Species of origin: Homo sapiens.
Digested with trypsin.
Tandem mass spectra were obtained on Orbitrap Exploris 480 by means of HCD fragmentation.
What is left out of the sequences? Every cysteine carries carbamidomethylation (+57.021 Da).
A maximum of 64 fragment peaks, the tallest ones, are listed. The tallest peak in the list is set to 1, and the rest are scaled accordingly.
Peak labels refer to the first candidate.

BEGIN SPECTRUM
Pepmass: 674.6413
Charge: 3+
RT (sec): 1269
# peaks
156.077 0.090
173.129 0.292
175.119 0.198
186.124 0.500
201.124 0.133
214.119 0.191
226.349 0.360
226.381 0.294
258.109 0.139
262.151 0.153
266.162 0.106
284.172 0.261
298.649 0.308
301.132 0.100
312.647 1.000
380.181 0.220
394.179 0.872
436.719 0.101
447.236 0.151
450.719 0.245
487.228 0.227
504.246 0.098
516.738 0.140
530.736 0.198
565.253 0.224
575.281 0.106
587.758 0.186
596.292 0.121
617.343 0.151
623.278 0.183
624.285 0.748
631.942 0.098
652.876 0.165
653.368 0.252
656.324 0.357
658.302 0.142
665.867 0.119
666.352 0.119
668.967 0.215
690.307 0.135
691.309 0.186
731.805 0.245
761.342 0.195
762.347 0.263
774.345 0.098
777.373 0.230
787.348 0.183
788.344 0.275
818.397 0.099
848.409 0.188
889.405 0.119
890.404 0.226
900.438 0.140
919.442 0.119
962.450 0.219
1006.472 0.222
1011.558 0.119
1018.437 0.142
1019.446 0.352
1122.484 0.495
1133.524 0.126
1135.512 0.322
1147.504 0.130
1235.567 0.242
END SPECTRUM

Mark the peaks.
312.65: b6^2, 394.18: b7^2, 624.29: b6, 1122.48: y9, 788.34: b14^2, 284.17: y2, 450.72: b8^2, 731.81: b13^2, 1235.57: y10, 777.37: y6, 487.23: b5, 962.45: y8, 668.97: parent-NH3^3, 530.74: b9^2, 848.41: y7, 691.31: y11-NH3^2, 587.76: b10^2, 787.35: b7, 623.28: b11^2, 617.34: y5, 447.24: y3, 900.44: b8, 596.29: a6, 266.16: y2-H2O, 301.13: internal HY, 156.08: b3-H2O^2

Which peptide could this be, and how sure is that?
RDGTGHYLCNACGLYHK
P(correct): 0.99
Not ruled out: none
Likely also present: SLQEQADAAEER (2+, m/z 673.81): 175.12: y1, 201.12: b2, 504.25: y4, 575.28: y5, 690.31: y6, 761.34: y7, 889.41: y8